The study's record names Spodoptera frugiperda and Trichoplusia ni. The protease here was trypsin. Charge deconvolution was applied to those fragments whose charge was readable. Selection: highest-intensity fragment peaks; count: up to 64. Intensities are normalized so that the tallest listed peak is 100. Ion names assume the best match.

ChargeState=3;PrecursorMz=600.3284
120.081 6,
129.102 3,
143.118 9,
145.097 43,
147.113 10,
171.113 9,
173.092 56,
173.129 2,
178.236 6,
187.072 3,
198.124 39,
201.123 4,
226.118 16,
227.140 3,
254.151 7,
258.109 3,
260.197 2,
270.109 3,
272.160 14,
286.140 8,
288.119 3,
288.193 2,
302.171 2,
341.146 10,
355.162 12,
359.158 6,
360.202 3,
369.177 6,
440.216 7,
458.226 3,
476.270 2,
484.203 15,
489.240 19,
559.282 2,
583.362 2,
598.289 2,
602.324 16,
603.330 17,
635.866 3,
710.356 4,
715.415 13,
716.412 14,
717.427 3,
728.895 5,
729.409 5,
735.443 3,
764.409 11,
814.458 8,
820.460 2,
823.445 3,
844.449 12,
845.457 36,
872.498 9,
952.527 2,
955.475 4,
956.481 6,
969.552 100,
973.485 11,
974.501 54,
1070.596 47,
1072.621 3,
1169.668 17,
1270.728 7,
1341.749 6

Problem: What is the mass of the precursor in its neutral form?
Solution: The calculation (m/z − 1.00728) × 3 returns 1797.963 Da.

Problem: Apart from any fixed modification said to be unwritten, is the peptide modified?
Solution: No, nothing to report.

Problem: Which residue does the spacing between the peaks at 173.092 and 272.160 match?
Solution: The observed gap, 99.068, agrees with the residue mass of valine (V), 99.068.

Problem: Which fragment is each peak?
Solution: 147.113 = y1 +K | 260.197 = y2 +I | 735.443 = y6 | 872.498 = y7 +H | 969.552 = y8 +P | 1070.596 = y9 +T | 1169.668 = y10 +V | 1270.728 = y11 +T | 635.866 = y11²⁺ | 1341.749 = y12 +A | 728.895 = y13²⁺ +D | 764.409 = y14²⁺ +A | 173.092 = b2 +TA | 272.160 = b3 +V | 458.226 = b5 +AD | 129.102 = y1-H2O | 717.427 = y6-H2O | 952.527 = y8-NH3 | 476.270 = y8-H2O²⁺ | 254.151 = b3-H2O | 440.216 = b5-H2O | 145.097 = a2 | 143.118 = AV-CO internal | 171.113 = AV internal | 173.129 = TV-CO internal | 187.072 = AD internal | 201.123 = TV internal | 258.109 = ADA internal | 270.109 = DAT-H2O internal | 286.140 = VAD internal | 288.119 = DAT internal | 302.171 = TVT internal | 359.158 = ADAT internal | 120.081 = imm. F

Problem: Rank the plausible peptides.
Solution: TAVADATVTPHTLNFIK - secure, 99%

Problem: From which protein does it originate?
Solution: Transcription-associated protein 1 isoform X1 (LOC113501572, A0A7E5WD32, Trichoplusia ni), residues 3378 to 3394.

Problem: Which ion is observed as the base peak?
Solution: m/z 969.552 is labelled y8, which refers to the last 8 residues (PHTLNFIK), charge 1+.

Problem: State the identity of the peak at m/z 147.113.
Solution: The peak at m/z 147.113 comes from y1, that is, the last residue (K), charge 1+.

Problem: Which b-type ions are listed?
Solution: b2, b3 and b5.